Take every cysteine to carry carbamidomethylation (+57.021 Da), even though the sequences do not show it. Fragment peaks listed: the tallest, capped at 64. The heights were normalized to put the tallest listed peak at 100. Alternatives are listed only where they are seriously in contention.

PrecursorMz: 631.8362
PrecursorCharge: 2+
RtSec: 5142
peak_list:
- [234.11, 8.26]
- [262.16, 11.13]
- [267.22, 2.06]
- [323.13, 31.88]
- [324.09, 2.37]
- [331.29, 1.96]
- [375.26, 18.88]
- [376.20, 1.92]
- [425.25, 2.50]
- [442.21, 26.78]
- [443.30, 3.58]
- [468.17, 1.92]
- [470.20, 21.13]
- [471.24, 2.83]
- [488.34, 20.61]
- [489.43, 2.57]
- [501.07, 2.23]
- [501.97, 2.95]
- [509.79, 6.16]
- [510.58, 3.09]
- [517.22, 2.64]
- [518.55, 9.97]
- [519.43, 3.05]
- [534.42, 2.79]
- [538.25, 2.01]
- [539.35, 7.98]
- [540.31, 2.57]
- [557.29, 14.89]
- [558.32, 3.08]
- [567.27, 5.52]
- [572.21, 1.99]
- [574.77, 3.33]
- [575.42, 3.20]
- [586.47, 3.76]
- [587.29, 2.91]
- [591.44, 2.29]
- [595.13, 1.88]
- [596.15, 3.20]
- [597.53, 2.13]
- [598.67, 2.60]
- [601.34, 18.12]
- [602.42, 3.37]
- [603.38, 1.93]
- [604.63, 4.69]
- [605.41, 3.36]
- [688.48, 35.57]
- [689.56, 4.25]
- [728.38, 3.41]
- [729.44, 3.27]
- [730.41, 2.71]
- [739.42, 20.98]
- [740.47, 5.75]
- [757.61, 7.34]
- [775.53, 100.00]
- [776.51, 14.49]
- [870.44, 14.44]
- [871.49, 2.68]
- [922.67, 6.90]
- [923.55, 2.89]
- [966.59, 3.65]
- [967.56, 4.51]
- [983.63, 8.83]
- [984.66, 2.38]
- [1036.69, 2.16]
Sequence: EPNFSSLLLDK - 0.99
Modified residues: none; Formula: C57H91N13O19; Precursor error: +1.9 ppm; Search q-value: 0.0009; Protein match: Small ribosomal subunit biogenesis GTPase RsgA (rsgA, Q601H2); Location: 83-93; Species: Mesomycoplasma hyopneumoniae; Precursor neutral mass: 1261.658 Da; Residues whose order the peaks leave open: E1-P2, D10-K11
Ion assignments: 262.16 is y(2), 323.13 is b(3)-H2O, 375.26 is y(3), 376.20 is y(3) M+1, 470.20 is b(4)-H2O, 488.34 is y(4) or b(4), 557.29 is b(5)-H2O, 575.42 is b(5), 601.34 is y(5), 602.42 is y(5) M+1, 688.48 is y(6), 689.56 is y(6) M+1, 775.53 is y(7), 776.51 is y(7) M+1, 870.44 is b(8)-H2O, 922.67 is y(8), 923.55 is y(8) M+1, 983.63 is b(9)-H2O, 1036.69 is y(9)

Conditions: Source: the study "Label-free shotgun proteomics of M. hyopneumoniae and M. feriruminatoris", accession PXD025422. The study's record names Mesomycoplasma hyopneumoniae 232 and Mycoplasma feriruminatoris. Washed cell pellets lysed in urea or SDS (FASP) buffer, reduced, alkylated, digested with Lys-C then trypsin, C18 desalted; nanoLC C18 120 min gradient on LTQ-Orbitrap Velos Pro, positive DDA top-20 CID. The sample: strain: 232; material: cells; medium: Hayflick medium without glucose with 0.5% sodium pyruvate; time: 48 h growth. Digestion enzyme: trypsin. Mass spectrometer LTQ Orbitrap Velos, fragmentation CID. Low-resolution MS/MS; allow 0.5 m/z on fragment masses.